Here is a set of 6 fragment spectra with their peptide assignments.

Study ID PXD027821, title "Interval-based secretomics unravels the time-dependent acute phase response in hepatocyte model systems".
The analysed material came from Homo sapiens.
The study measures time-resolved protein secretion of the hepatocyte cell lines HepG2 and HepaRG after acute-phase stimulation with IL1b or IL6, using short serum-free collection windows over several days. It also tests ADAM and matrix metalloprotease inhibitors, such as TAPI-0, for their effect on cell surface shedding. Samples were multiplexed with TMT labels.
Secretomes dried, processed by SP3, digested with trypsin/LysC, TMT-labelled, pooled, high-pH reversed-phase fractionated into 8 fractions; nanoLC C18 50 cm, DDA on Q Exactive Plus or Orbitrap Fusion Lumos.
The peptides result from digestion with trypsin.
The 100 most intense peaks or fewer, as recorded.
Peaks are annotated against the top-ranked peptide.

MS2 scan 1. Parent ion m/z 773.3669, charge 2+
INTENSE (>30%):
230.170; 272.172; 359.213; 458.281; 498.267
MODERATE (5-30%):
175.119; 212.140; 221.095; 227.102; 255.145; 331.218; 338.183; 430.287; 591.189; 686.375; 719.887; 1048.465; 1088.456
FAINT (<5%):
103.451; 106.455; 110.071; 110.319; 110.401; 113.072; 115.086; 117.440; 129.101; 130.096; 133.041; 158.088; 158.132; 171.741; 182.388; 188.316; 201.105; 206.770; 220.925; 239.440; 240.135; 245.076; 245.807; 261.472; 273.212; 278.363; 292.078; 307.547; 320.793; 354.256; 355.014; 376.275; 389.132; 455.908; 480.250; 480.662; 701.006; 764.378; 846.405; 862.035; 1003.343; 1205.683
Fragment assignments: 175.119 -> y1 | 272.172 -> y2 | 498.267 -> y4 | 1088.456 -> y9 | 359.213 -> b1 | 458.281 -> b2 | 686.375 -> b4 | 846.405 -> b5 | 1048.465 -> b7 | 255.145 -> y2-NH3 | 331.218 -> a1 | 430.287 -> a2 | 227.102 -> internal PE | 292.078 -> internal MC[Carbamidomethyl] | 389.132 -> internal PMC[Carbamidomethyl] | 591.189 -> internal PMC[Carbamidomethyl]SD | 133.041 -> imm C(cam) | 230.170 -> intact tag
First choice: [TMT6plex]-EVPMC[Carbamidomethyl]SDPEPR
Estimated confidence: 0.99
Modifications: a TMT 6/10/11-plex tag on the N-terminus and carbamidomethylation on C5
Mass error: +1.7 ppm
Explained intensity: 76%
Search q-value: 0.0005
Source protein: Constitutive coactivator of peroxisome proliferator-activated receptor gamma (FAM120B, Q96EK7)
Measured neutral mass: 1544.719 Da

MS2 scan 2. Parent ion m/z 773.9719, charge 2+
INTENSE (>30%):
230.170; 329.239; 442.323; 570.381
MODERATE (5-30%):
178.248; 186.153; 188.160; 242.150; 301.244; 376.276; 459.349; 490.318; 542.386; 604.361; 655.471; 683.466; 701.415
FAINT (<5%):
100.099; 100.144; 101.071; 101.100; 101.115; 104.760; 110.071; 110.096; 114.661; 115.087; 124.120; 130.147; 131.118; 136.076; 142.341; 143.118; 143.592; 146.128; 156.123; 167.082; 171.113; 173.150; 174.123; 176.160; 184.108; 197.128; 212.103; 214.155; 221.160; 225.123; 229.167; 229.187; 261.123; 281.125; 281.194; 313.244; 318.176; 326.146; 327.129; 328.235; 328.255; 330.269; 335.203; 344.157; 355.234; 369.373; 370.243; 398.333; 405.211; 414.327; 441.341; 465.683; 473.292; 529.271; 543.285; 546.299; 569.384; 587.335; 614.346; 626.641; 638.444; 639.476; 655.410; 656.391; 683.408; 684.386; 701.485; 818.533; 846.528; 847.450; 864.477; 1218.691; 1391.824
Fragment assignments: 376.276 -> y1 | 490.318 -> y2 | 604.361 -> y3 | 701.415 -> y4 | 864.477 -> y5 | 329.239 -> b1 | 442.323 -> b2 | 570.381 -> b3 | 683.466 -> b4 | 846.528 -> b5 | 473.292 -> y2-NH3 | 587.335 -> y3-NH3 | 683.408 -> y4-H2O | 684.386 -> y4-NH3 | 847.450 -> y5-NH3 | 301.244 -> a1 | 414.327 -> a2 | 542.386 -> a3 | 655.471 -> a4 | 818.533 -> a5 | 184.108 -> internal PN-CO | 212.103 -> internal PN | 214.155 -> internal LQ-CO | 242.150 -> internal LQ | 261.123 -> internal YP | 326.146 -> internal PNN | 355.234 -> internal LQL | 405.211 -> internal QLY | 101.071 -> imm Q | 136.076 -> imm Y | 230.170 -> intact tag | 130.147 -> reporter ion
First choice: [TMT6plex]-VLQLYPNNK[TMT6plex]
Estimated confidence: 0.99
Modifications: a TMT 6/10/11-plex tag on the N-terminus and a TMT 6/10/11-plex tag on K9
Mass error: +0.5 ppm
Explained intensity: 81%
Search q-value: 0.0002
Source protein: Peptidyl-prolyl cis-trans isomerase FKBP4 (FKBP4, Q02790)
Measured neutral mass: 1545.929 Da

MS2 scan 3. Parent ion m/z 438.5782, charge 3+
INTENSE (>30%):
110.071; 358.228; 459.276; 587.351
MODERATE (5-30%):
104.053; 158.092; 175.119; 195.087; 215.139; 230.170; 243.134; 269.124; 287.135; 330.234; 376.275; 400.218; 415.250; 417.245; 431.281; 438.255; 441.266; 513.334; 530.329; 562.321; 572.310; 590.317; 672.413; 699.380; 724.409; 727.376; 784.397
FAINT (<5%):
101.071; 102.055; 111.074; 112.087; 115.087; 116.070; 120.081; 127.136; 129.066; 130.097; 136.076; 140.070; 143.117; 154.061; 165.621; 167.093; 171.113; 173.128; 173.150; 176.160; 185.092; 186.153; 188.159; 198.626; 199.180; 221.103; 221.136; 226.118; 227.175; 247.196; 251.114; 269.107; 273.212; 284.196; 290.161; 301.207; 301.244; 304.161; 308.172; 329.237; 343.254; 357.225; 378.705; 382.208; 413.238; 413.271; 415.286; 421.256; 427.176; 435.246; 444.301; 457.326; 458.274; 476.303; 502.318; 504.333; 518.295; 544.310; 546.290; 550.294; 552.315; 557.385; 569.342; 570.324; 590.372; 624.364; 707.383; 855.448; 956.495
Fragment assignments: 175.119 -> y1 | 304.161 -> y2 | 417.245 -> y3 | 530.329 -> y4 | 587.351 -> y5 | 724.409 -> y6 | 855.448 -> y7 | 956.495 -> y8 | 358.228 -> b1 | 459.276 -> b2 | 590.317 -> b3 | 727.376 -> b4 | 784.397 -> b5 | 158.092 -> y1-NH3 | 287.135 -> y2-NH3 | 400.218 -> y3-NH3 | 569.342 -> y5-H2O | 570.324 -> y5-NH3 | 707.383 -> y6-NH3 | 441.266 -> b2-H2O | 572.310 -> b3-H2O | 330.234 -> a1 | 431.281 -> a2 | 562.321 -> a3 | 699.380 -> a4 | 143.117 -> internal GI-CO | 167.093 -> internal HG-CO | 171.113 -> internal GI | 195.087 -> internal HG | 199.180 -> internal IL-CO | 215.139 -> internal LE-CO | 227.175 -> internal IL | 243.134 -> internal LE | 269.107 -> internal MH | 284.196 -> internal GIL | 308.172 -> internal HGI | 413.238 -> internal GILE | 421.256 -> internal HGIL | 427.176 -> internal TMHG | 101.071 -> imm Q | 102.055 -> imm E | 104.053 -> imm M | 110.071 -> imm H | 112.087 -> imm R-NH3 | 230.170 -> intact tag | 127.136 -> reporter ion | 111.074 -> imm H isotope
First choice: [TMT6plex]-QTMHGILER
Estimated confidence: 0.99
Modifications: a TMT 6/10/11-plex tag on the N-terminus
Mass error: +0.2 ppm
Explained intensity: 77%
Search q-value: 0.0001
Source protein: Fructose-2,6-bisphosphatase TIGAR (TIGAR, Q9NQ88)
Measured neutral mass: 1312.713 Da

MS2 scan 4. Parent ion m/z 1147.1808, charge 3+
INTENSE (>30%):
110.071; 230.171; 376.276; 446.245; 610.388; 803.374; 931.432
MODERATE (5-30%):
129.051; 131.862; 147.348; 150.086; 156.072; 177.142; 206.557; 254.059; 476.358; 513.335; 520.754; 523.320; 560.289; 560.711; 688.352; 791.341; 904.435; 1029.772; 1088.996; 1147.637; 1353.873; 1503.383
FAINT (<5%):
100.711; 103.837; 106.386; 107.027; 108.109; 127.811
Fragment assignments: 376.276 -> y1 | 513.335 -> y2 | 610.388 -> y3 | 446.245 -> b2 | 560.289 -> b3 | 688.352 -> b5 | 803.374 -> b6 | 931.432 -> b7 | 791.341 -> b17(2+) | 110.071 -> imm H | 230.171 -> intact tag
First choice: [TMT6plex]-TDNAGDQHGGGGGGGGGAGAAGGGGGGENYDDPHK[TMT6plex]
Estimated confidence: 0.90
Modifications: a TMT 6/10/11-plex tag on the N-terminus and a TMT 6/10/11-plex tag on K35
Mass error: -0.2 ppm
Explained intensity: 71%
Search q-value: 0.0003
Source protein: Heterogeneous nuclear ribonucleoprotein L (HNRNPL, P14866)
Measured neutral mass: 3438.521 Da

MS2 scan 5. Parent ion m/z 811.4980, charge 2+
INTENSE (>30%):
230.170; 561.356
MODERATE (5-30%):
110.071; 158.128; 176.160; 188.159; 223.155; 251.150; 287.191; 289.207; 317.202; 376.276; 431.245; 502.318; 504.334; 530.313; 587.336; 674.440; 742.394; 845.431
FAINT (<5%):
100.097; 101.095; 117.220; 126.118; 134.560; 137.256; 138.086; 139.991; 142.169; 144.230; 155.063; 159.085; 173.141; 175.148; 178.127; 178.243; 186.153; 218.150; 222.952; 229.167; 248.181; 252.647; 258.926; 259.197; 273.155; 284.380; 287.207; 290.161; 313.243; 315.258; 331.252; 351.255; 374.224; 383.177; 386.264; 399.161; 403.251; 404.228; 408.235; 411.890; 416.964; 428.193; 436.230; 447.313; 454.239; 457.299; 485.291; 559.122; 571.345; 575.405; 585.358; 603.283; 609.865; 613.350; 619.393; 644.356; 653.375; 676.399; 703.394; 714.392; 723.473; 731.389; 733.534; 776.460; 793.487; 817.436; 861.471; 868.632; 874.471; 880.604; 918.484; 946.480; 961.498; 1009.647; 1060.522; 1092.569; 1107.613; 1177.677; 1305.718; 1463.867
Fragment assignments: 376.276 -> y1 | 733.534 -> y2 | 880.604 -> y3 | 1009.647 -> y4 | 287.191 -> b1 | 485.291 -> b3 | 613.350 -> b4 | 742.394 -> b5 | 259.197 -> a1 | 457.299 -> a3 | 585.358 -> a4 | 230.170 -> intact tag | 126.118 -> reporter ion
First choice: [TMT6plex]-GPTQEFK[TMT6plex]K[TMT6plex]
Estimated confidence: 0.90
Modifications: a TMT 6/10/11-plex tag on the N-terminus, a TMT 6/10/11-plex tag on K7 and a TMT 6/10/11-plex tag on K8
Mass error: +0.4 ppm
Explained intensity: 34%
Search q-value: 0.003
Measured neutral mass: 1620.981 Da

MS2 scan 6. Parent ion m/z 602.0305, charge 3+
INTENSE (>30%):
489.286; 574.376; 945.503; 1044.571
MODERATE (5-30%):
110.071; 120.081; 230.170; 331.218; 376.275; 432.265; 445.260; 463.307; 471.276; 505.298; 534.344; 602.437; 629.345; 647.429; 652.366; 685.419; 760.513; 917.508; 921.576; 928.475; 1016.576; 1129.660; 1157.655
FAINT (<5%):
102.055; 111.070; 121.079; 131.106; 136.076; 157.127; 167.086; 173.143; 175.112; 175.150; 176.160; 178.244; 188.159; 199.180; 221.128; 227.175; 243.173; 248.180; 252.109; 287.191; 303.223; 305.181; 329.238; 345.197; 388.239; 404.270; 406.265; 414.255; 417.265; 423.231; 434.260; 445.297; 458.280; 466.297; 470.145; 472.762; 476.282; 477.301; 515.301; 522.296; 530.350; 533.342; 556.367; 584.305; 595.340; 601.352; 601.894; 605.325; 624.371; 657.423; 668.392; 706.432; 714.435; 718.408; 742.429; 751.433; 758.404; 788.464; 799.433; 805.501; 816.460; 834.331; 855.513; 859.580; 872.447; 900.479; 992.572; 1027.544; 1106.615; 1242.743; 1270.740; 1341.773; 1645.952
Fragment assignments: 376.275 -> y1 | 463.307 -> y2 | 534.344 -> y3 | 647.429 -> y4 | 760.513 -> y5 | 859.580 -> y6 | 329.238 -> b1 | 243.173 -> b2(2+) | 685.419 -> b4 | 816.460 -> b5 | 945.503 -> b6 | 1044.571 -> b7 | 1157.655 -> b8 | 1270.740 -> b9 | 1341.773 -> b10 | 445.297 -> y2-H2O | 668.392 -> b4-NH3 | 799.433 -> b5-NH3 | 928.475 -> b6-NH3 | 1027.544 -> b7-NH3 | 657.423 -> a4 | 788.464 -> a5 | 917.508 -> a6 | 1016.576 -> a7 | 1129.660 -> a8 | 1242.743 -> a9 | 102.055 -> imm E | 230.170 -> intact tag
First choice: [TMT6plex]-VRAEMEVLLASK[TMT6plex]
Estimated confidence: 0.99
Modifications: a TMT 6/10/11-plex tag on the N-terminus and a TMT 6/10/11-plex tag on K12
Mass error: +0.2 ppm
Explained intensity: 45%
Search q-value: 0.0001
Source protein: Plectin (PLEC, Q15149)
Measured neutral mass: 1803.070 Da